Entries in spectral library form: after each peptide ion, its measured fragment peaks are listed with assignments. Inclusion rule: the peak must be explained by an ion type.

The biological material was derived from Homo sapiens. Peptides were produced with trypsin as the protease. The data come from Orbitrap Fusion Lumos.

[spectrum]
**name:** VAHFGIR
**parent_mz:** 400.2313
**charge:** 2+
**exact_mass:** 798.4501
#|m/e|height|label
1|110.071|624|immonium H
2|112.087|29|immonium R-NH3
3|120.081|364|immonium F
4|143.118|163|a2
5|158.092|64|y1-NH3
6|171.113|79|b2
7|175.119|437|y1
8|181.108|50|internal AH-CO
9|209.103|229|internal AH
10|257.139|129|internal HF-CO
11|271.176|55|y2-NH3
12|285.134|122|internal HF
13|290.161|53|b3-H2O
14|308.171|127|b3
15|315.180|672|y5 2+
16|345.223|348|y3
17|350.698|197|y6 2+
18|356.171|31|internal AHF
19|455.240|28|b4
20|475.265|75|y4-NH3
21|492.293|1000|y4
22|629.351|272|y5
23|700.386|146|y6
Probability: 98%